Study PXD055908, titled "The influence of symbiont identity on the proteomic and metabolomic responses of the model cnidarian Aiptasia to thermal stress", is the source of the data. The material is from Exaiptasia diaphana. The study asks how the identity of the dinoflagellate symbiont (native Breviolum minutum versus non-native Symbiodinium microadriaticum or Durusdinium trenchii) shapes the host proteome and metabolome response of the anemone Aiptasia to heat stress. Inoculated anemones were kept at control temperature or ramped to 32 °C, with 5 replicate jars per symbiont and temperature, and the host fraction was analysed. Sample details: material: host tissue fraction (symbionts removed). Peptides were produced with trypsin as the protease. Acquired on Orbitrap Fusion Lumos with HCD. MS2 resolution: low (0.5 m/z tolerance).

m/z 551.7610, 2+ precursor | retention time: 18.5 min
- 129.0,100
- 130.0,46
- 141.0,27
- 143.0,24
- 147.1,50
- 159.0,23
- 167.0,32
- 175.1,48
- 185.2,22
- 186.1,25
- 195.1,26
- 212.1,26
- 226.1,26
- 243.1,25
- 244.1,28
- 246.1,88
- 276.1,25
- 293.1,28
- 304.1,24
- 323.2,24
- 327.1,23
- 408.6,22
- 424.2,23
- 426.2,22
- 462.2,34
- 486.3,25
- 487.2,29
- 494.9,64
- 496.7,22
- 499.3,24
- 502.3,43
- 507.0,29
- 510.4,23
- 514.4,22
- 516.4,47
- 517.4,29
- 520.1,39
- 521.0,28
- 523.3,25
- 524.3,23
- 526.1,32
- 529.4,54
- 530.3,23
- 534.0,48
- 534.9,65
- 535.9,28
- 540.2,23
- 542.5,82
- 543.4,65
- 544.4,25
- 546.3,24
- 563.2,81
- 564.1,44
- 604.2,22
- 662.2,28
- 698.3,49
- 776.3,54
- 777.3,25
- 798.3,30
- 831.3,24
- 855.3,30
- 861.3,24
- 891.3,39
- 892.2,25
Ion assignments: 246.1 y2+ | 542.5 precursor-H2O++ | 563.2 y5+ | 494.9 y9++ | 776.3 y7+ | 175.1 y1+ | 891.3 y8+ | 462.2 y4+ | 662.2 y6+ | 195.1 b2-NH3+ | 212.1 b2+ | 523.3 b5-NH3+ | 777.3 y7+ 13C | 892.2 y8+ 13C | 424.2 b4-NH3+ | 540.2 b5+ | 327.1 b3+
Peptide call: NPDNVTTDAR, probability 99%
Mods: none; Precursor mass error: +2.2 ppm; Share of listed intensity explained: 32%; Bonds covered: 8 of 9; Precursor neutral mass: 1101.507 Da; Residues whose order the peaks leave open: T7-D8